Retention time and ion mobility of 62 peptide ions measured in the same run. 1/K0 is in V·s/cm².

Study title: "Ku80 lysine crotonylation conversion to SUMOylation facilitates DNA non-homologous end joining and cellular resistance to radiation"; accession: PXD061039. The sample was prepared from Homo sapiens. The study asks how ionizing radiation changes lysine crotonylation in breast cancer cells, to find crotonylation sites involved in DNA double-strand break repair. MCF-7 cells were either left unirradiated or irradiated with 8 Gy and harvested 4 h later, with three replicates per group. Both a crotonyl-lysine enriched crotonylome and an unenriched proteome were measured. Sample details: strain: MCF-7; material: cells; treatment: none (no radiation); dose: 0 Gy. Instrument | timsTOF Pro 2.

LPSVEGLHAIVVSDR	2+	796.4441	45.6	1.082
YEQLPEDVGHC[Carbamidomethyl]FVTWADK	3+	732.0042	55.0	0.905
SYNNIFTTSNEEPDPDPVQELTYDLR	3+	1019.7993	77.6	1.031
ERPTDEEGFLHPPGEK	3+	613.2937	20.2	0.903
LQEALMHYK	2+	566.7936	13.5	0.923
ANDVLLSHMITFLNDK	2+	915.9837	73.0	1.179
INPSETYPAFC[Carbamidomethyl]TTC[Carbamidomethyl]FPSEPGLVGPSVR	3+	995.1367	67.6	1.042
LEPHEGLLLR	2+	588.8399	23.6	0.933
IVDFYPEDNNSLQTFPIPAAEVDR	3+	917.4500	76.2	1.012
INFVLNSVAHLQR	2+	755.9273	46.1	1.088
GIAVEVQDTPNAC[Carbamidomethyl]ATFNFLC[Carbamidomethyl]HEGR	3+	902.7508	60.3	0.995
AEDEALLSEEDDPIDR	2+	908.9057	40.9	1.116
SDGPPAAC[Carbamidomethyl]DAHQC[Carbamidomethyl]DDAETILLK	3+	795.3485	33.3	0.946
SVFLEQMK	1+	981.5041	27.5	1.096
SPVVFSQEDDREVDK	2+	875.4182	17.1	1.105
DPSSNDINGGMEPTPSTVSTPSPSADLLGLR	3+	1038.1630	66.7	1.043
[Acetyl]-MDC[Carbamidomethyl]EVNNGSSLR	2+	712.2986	26.5	1.004
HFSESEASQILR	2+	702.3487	22.4	0.994
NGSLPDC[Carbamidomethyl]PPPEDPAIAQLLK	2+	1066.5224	74.3	1.209
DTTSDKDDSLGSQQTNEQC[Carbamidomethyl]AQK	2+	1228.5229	6.4	1.207
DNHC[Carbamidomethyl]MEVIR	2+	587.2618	9.7	0.886
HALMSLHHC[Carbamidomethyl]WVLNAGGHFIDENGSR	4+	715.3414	38.7	0.986
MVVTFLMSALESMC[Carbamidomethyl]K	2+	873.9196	86.7	1.123
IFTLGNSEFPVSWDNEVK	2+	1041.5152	73.9	1.192
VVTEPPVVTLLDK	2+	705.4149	58.3	0.998
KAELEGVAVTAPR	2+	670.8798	17.6	1.000
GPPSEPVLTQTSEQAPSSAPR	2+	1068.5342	25.6	1.202
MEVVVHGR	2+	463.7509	6.1	0.823
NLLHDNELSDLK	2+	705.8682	29.8	1.038
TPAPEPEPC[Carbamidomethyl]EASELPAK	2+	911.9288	24.3	1.118
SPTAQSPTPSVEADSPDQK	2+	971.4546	13.6	1.120
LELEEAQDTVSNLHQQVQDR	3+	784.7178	40.6	0.959
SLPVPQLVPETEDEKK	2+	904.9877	40.4	1.130
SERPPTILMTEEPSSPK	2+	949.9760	27.8	1.152
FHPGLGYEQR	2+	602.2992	11.6	0.934
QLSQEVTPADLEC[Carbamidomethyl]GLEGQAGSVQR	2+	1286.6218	52.4	1.292
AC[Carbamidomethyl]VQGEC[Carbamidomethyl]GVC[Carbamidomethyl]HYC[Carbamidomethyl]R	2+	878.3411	6.9	1.096
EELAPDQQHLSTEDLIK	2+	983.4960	36.6	1.171
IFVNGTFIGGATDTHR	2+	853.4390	36.0	1.160
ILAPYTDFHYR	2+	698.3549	35.6	1.030
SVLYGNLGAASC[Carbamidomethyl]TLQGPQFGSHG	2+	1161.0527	54.5	1.243
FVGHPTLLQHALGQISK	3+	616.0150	38.2	0.897
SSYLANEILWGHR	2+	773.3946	44.0	1.069
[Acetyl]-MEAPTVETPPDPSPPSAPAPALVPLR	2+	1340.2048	77.0	1.353
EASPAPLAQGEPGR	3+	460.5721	21.5	0.815
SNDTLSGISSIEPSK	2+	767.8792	33.0	1.025
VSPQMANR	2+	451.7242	2.3	0.778
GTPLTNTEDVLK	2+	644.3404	30.9	0.966
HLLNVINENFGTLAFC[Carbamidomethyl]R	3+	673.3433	66.8	0.870
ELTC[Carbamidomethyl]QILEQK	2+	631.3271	26.3	0.956
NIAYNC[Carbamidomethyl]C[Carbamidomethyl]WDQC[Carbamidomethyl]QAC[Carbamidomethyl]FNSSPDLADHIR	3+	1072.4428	49.9	1.057
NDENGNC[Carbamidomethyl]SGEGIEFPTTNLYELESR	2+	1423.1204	65.3	1.332
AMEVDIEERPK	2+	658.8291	15.3	0.997
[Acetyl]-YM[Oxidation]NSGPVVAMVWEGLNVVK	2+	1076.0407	86.2	1.227
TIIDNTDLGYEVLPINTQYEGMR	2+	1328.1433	74.5	1.336
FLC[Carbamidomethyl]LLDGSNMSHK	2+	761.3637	38.1	1.091
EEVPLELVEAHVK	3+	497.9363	46.5	0.829
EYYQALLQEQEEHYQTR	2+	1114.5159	38.2	1.263
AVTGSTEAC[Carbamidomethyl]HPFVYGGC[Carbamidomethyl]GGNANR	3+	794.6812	17.7	1.046
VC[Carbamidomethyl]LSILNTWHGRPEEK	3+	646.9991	35.6	0.912
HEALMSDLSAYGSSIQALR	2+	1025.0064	57.2	1.210
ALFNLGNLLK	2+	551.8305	72.5	0.888